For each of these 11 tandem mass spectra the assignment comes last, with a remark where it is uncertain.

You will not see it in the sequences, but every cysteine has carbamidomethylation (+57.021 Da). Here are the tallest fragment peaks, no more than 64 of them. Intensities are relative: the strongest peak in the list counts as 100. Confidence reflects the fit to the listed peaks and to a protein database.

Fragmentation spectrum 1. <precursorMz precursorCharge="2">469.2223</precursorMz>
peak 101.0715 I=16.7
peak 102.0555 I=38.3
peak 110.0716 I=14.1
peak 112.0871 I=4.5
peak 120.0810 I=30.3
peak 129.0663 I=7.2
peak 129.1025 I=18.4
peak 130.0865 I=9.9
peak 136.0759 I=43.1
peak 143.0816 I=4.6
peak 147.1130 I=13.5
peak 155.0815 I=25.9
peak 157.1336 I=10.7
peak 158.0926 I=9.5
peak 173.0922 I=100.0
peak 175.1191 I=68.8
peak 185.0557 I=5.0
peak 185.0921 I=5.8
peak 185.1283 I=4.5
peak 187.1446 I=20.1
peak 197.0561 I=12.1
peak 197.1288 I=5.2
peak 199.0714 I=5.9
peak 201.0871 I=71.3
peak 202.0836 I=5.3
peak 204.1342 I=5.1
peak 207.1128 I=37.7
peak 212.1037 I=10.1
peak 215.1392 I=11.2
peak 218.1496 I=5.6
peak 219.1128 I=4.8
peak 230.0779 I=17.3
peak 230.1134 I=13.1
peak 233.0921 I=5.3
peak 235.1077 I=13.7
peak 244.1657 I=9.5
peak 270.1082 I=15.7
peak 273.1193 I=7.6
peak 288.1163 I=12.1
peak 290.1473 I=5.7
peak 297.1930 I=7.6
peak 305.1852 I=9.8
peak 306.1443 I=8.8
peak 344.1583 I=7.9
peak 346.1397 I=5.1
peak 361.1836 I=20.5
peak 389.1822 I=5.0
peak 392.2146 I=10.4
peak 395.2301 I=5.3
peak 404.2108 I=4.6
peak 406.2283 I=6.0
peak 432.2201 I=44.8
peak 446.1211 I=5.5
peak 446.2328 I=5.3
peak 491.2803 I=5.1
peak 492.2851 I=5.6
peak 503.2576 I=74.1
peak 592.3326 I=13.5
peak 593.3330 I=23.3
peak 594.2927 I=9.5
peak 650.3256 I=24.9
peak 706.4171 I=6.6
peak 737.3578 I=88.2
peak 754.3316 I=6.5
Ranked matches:
  M(ox)ERAAADR via the M+2 peak - 0.99
Modifications: oxidation on M1
Calculated mass: 934.4291 Da
Matched intensity: 25%
Peaks accounted for: immonium E 102.06; immonium R-NH3 112.09; y1-NH3 158.09; y1 175.12; y2-NH3 273.12; y2 290.15; y3-NH3 344.16; y3 361.18; y4 432.22; y5 503.26

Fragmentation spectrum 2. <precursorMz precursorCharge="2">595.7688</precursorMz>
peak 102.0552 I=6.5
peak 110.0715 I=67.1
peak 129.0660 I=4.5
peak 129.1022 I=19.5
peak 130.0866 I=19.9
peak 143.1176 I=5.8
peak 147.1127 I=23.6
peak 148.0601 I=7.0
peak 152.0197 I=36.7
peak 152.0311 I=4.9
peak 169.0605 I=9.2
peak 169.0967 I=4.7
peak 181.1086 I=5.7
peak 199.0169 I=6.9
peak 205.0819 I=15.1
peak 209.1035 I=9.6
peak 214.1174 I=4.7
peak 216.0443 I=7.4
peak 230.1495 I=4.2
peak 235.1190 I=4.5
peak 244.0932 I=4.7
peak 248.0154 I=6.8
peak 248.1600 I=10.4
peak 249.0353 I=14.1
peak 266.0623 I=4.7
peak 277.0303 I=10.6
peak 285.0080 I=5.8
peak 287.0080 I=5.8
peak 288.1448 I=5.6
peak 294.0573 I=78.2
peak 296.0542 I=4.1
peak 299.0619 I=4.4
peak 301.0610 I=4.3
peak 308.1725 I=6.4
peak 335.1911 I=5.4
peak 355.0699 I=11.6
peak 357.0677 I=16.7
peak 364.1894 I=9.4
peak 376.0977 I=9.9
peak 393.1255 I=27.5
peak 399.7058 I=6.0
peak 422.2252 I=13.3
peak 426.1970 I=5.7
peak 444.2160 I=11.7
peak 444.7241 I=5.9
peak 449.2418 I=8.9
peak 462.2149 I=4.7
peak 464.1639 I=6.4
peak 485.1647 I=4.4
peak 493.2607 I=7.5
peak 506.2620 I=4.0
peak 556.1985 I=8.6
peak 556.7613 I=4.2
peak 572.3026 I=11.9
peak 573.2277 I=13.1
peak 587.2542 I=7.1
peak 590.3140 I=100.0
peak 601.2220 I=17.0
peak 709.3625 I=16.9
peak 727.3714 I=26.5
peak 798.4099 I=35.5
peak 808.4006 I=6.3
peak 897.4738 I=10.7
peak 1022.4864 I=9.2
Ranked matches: no peptide assigned

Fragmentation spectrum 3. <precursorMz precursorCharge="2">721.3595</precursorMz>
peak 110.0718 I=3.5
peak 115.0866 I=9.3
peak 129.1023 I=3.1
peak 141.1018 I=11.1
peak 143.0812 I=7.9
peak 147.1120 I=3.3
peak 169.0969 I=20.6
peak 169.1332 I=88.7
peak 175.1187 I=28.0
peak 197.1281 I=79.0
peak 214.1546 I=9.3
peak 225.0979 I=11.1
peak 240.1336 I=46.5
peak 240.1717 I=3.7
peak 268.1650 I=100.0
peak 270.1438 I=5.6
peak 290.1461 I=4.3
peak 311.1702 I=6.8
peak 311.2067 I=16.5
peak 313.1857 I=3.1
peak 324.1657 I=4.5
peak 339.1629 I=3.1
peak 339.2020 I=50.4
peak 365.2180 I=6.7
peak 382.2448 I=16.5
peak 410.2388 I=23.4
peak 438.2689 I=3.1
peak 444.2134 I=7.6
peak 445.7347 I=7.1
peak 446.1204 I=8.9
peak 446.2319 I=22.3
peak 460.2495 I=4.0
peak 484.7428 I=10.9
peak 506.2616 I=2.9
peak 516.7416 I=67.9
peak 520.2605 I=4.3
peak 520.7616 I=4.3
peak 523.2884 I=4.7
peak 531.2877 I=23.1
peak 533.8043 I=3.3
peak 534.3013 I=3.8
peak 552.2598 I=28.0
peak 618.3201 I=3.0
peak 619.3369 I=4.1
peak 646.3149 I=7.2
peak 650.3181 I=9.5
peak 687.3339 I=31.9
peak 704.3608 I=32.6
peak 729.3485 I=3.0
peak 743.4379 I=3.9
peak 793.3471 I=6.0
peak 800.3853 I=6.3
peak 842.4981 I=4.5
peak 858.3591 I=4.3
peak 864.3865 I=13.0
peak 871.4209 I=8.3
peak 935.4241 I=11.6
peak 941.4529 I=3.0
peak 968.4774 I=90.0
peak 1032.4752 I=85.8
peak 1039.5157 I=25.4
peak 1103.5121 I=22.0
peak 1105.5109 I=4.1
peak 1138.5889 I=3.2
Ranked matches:
  AAPVAPAAM(ox)DAAVDR - 0.99
Modifications: oxidation on M9
Calculated mass: 1440.7031 Da
Matched intensity: 65%
Peaks accounted for: a2 115.09; b2 143.08; y1 175.12; b3 240.13; int. APV 268.17; y2 290.15; int. APAA 311.17; a4 311.21; b4 339.20; int. PVAP 365.22; a5 382.24; b5 410.24; y4 460.25; y10-CH4SO++ 484.74; y10++ 516.74; y11-CH4SO++ 520.26; y11-CH4SO++ isotope 520.76; y5 531.29; y11++ 552.26; y13-CH4SO++ 618.32; y6 646.31; y13++ 650.32; y7-CH4SO 729.35; y7 793.35; y8-CH4SO 800.39; y8 864.39; y9-CH4SO 871.42; y9 935.42; y10-CH4SO 968.48; y10 1032.48; y11-CH4SO 1039.52; y11 1103.51; y12-CH4SO 1138.59

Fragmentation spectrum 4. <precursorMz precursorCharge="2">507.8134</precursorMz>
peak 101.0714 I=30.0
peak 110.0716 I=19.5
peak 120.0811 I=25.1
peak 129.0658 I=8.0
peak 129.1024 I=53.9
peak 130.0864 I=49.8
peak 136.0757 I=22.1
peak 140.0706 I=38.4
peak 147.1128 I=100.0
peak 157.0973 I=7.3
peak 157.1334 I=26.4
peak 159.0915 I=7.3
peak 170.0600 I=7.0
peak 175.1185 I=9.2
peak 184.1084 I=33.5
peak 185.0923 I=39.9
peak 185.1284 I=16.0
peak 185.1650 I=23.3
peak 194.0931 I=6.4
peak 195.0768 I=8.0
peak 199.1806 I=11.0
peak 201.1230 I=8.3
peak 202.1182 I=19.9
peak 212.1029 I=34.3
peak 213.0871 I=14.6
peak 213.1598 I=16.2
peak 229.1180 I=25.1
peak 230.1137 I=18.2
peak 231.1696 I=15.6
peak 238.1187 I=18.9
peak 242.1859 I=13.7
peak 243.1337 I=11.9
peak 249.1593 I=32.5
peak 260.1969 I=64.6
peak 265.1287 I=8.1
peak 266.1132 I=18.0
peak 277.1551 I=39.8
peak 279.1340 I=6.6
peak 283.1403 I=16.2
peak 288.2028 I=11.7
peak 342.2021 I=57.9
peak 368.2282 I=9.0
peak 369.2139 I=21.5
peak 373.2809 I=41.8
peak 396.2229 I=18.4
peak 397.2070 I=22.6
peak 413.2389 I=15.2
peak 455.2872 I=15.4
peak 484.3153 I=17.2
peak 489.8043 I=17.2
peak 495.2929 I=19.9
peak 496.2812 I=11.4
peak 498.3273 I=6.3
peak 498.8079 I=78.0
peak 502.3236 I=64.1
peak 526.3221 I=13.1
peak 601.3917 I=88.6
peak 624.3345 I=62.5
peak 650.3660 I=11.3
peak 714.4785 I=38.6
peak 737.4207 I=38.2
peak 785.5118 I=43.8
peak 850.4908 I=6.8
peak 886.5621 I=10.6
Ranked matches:
  EK(ac)IVELLK via the M+1 peak - 0.80
  (ac)-EKIVELLK via the M+1 peak - 0.15
Peaks accounted for for the leading candidate: y1-H2O 129.10; y1-NH3 130.09; y1 147.11; int. IV-CO 185.17; int. VE-CO 201.12; int. IV 213.16; int. VE 229.12; y2-H2O 242.19; int. EL 243.13; y2 260.20; int. IVE 342.20; y3 373.28; b3 413.24; int. IVEL 455.29; y4-H2O 484.32; precursor-NH3++ 498.81; y4 502.32; y5 601.39; y6 714.48; b7-NH3 850.49

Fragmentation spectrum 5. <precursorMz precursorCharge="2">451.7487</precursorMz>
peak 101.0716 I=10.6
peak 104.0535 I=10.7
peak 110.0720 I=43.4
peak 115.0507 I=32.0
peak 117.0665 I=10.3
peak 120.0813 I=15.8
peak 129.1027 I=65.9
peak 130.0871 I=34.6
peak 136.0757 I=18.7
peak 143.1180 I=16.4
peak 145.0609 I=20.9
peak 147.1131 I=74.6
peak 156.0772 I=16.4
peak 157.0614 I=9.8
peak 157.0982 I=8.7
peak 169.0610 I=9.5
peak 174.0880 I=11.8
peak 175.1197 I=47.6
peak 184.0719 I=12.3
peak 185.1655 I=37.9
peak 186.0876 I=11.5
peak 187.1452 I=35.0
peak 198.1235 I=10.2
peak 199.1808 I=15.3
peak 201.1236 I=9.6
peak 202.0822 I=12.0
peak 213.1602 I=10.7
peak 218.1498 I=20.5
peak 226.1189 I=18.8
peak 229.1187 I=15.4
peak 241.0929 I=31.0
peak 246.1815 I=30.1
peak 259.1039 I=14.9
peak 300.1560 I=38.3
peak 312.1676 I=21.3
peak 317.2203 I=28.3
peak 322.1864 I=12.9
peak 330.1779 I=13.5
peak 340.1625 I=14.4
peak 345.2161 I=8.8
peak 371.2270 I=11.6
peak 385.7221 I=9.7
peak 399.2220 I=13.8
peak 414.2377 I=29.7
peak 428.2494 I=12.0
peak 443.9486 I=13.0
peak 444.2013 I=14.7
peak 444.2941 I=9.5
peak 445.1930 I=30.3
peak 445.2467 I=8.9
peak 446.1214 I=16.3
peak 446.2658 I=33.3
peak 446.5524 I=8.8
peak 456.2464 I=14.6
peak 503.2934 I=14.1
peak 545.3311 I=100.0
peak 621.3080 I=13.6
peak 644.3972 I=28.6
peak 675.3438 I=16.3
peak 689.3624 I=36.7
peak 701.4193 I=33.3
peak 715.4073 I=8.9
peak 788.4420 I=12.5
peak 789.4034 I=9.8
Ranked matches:
  CVPVEAVK via the M+1 peak - 0.98
Modifications: only the fixed ones
Calculated mass: 900.4739 Da
Matched intensity: 32%
Peaks accounted for: y1-H2O 129.10; y1-NH3 130.09; y1 147.11; y2 246.18; int. VEA 300.16; y3 317.22; y7++ 371.23; int. VEAV 399.22; y4-H2O 428.25; y4 446.27; y5 545.33

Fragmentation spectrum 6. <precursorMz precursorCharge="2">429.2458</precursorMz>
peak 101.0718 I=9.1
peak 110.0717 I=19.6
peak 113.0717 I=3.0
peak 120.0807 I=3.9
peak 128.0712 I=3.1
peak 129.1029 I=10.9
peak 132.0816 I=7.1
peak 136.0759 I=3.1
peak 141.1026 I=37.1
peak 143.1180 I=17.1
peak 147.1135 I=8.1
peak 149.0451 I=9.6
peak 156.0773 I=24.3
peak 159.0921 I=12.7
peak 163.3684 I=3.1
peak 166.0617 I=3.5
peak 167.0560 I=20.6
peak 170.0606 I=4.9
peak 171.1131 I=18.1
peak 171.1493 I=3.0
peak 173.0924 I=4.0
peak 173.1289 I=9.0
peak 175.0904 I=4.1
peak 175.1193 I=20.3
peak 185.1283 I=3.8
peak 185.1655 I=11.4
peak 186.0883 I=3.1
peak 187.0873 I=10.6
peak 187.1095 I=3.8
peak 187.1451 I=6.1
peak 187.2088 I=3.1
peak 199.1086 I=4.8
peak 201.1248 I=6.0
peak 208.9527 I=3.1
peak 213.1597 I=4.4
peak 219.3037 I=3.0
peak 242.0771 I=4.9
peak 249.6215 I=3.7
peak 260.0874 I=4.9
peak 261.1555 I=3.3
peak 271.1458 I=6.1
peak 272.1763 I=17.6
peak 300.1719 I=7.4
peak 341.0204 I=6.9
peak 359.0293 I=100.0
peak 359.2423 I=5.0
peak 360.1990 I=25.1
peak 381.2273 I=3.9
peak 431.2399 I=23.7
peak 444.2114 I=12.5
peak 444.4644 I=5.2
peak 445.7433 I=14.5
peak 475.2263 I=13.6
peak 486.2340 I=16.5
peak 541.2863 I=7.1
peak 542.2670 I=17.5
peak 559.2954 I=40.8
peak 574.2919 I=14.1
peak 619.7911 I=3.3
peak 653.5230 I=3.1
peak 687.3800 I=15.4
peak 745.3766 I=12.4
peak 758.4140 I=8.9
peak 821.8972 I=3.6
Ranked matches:
  K(ac)KESAPR - 0.90
  (ac)-KKESAPR - 0.10
Modifications: acetylation on K1
Calculated mass: 856.4767 Da
Matched intensity: 20%
Peaks accounted for for the leading candidate: a1 143.12; y1 175.12; y5-H2O++ 271.15; y2 272.18; y5-H2O 541.29; y5-NH3 542.27; y5 559.30; y6 687.38

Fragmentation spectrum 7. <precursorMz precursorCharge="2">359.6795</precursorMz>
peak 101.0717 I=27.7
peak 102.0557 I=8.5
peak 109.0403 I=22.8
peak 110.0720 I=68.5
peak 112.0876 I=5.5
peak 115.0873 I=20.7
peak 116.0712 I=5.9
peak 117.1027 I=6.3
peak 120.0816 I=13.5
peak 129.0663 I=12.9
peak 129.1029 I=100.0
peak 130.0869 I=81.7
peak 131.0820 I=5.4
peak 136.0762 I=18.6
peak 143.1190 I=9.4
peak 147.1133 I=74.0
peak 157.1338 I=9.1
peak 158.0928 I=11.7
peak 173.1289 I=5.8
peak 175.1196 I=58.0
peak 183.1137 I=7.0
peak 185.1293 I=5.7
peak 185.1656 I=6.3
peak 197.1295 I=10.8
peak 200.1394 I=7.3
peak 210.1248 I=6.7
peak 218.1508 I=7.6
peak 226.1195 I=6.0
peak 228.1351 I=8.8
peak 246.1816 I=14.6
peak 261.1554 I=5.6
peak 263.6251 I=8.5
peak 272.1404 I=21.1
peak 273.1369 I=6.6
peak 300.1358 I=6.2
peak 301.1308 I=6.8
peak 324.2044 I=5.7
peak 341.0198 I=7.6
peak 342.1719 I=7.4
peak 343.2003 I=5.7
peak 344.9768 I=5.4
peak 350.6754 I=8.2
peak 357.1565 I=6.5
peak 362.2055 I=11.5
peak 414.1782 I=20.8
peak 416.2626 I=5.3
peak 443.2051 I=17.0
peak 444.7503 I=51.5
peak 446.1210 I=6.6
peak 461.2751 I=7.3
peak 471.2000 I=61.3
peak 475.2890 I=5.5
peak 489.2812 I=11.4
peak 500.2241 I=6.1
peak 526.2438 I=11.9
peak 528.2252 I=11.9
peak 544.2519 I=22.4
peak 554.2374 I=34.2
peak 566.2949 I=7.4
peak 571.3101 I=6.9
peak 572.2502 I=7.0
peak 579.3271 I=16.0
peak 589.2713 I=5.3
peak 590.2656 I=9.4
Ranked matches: no confident match

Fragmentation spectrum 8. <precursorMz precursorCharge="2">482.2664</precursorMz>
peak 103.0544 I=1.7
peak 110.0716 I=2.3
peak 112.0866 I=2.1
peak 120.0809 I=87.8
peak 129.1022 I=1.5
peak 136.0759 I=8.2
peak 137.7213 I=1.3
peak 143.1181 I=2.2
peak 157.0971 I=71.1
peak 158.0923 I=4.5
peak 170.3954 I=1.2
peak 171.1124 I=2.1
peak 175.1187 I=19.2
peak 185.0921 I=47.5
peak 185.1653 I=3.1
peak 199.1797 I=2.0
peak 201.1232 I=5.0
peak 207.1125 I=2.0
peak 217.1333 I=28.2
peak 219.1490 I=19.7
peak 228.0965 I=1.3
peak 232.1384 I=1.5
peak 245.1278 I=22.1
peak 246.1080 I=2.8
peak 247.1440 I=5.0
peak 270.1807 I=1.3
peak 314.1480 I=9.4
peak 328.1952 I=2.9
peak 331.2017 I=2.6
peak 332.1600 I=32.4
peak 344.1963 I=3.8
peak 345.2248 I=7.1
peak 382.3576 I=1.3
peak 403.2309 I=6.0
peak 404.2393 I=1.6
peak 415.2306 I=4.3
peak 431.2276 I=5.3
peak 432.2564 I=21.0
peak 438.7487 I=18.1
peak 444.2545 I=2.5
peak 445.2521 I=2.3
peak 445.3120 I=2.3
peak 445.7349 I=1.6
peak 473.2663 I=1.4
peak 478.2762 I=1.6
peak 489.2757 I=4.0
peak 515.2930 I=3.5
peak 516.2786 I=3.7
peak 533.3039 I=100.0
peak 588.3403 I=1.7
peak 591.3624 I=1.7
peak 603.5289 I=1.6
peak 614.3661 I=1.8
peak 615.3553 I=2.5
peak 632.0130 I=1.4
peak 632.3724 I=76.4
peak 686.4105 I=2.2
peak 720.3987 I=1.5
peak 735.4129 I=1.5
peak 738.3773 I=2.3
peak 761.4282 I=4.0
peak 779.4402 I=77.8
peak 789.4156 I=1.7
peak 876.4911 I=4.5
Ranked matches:
  (ac)-ERTTTRR via the M+2 peak - 0.95
Modifications: acetylation on the N-terminus
Calculated mass: 960.5101 Da
Matched intensity: 21%
Peaks accounted for: immonium R-NH3 112.09; y1-NH3 158.09; y1 175.12; y3-NH3 415.23; y3 432.26; y4-H2O 515.29; y4-NH3 516.28; y4 533.30

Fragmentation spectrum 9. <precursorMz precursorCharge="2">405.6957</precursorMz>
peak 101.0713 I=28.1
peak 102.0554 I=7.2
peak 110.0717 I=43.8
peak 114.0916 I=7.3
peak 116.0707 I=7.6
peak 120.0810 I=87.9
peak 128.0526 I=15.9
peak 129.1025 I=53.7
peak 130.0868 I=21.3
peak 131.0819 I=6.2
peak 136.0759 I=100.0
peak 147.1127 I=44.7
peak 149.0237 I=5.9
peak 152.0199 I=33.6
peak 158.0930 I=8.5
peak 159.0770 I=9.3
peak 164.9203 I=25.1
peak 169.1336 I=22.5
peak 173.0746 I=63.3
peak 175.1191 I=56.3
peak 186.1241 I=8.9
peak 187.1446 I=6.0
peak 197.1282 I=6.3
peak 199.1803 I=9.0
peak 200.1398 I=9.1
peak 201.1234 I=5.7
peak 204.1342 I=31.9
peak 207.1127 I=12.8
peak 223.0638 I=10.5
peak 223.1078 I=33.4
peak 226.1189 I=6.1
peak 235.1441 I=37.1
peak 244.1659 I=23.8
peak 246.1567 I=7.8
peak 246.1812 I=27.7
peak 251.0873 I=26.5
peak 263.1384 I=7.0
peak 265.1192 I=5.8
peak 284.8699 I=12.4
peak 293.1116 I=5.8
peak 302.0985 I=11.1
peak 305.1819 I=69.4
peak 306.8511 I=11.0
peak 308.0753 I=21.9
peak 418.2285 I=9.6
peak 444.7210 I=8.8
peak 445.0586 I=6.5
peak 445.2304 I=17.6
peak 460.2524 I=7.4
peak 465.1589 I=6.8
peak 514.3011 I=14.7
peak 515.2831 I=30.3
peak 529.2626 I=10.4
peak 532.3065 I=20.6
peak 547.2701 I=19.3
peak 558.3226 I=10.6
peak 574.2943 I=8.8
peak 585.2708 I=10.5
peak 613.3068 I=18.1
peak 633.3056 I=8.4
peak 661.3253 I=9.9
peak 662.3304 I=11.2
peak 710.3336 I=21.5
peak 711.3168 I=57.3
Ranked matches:
  EM(ox)QVTGK via the M+2 peak - 0.99
Modifications: oxidation on M2
Calculated mass: 807.3797 Da
Matched intensity: 26%
Peaks accounted for: immonium Q 101.07; a1 102.06; y1-H2O 129.10; y1-NH3 130.09; y1 147.11; y2-H2O 186.12; y2 204.13; y3 305.18; y5-H2O 514.30; y5-NH3 515.28; y5 532.31; y6-H2O 661.33; y6-NH3 662.33

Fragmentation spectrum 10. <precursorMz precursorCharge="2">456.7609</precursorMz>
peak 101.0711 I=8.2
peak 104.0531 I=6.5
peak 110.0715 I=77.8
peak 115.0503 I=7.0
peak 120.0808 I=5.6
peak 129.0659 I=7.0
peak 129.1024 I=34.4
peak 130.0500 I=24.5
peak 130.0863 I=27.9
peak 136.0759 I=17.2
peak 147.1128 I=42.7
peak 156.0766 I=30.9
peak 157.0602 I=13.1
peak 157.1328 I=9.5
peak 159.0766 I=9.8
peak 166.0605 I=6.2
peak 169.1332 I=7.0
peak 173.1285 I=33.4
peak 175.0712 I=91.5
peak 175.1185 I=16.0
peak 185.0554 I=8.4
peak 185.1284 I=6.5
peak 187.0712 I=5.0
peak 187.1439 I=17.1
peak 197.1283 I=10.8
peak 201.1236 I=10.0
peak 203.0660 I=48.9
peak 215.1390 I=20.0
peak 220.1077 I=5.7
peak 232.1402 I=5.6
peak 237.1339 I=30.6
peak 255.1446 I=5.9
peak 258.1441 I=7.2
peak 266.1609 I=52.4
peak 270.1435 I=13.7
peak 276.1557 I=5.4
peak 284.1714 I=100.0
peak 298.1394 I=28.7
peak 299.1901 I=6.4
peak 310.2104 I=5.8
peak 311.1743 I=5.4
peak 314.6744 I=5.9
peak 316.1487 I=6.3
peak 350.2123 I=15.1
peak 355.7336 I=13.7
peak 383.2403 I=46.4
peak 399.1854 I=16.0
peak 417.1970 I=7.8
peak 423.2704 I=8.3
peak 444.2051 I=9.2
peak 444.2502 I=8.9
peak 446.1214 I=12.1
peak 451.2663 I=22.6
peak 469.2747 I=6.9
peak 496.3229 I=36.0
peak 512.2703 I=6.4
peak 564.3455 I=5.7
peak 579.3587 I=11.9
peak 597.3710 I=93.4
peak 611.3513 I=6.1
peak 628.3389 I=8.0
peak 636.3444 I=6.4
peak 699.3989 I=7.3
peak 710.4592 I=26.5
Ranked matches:
  (ac)-NMKLVHK via the M+1 peak - 0.80
  NMK(ac)LVHK via the M+1 peak - 0.15
Peaks accounted for for the leading candidate: immonium M 104.05; immonium H 110.07; a1 129.07; y1-H2O 129.10; y1-NH3 130.09; y1 147.11; b1 157.06; y2-H2O 266.16; y2 284.17; b5++ 314.67; int. LVH 350.21; y3 383.24; y4 496.32; b5 628.34

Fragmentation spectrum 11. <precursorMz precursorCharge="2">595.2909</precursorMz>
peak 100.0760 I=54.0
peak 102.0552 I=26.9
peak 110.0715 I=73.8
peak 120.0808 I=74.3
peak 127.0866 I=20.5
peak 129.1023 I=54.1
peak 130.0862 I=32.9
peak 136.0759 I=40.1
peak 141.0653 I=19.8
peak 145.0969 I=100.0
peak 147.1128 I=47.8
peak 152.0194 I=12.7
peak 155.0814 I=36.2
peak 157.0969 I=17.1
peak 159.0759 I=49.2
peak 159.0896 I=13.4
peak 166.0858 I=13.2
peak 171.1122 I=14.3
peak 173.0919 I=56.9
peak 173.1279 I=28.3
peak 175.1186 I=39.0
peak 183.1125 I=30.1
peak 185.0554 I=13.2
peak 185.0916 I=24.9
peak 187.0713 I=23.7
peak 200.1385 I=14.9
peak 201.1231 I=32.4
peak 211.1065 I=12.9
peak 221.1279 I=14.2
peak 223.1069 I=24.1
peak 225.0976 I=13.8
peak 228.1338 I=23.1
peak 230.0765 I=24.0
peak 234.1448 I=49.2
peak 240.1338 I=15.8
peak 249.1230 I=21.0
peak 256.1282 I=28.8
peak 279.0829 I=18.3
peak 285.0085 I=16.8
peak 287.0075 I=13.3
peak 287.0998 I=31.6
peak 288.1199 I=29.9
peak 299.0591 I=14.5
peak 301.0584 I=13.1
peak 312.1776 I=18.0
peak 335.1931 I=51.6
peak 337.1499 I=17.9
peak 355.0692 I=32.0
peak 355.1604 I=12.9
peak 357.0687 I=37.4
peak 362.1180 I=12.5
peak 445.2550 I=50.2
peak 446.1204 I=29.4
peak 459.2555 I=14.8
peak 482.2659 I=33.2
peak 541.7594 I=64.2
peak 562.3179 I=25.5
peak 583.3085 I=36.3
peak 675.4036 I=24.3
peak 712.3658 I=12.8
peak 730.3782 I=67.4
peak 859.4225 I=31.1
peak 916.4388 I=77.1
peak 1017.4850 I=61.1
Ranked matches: unknown

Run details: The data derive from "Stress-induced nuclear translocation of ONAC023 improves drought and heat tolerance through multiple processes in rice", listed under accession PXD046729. Organism: Oryza sativa. The study asks how the rice NAC transcription factor ONAC023 is moved into the nucleus under drought and heat stress. Anti-FLAG immunoprecipitation followed by mass spectrometry was done on seedlings of a line overexpressing FLAG-tagged ONAC023 and on wild-type seedlings, after drought or heat stress, in two repeats, to find interacting proteins. The mass spectrometer was LTQ Orbitrap Velos.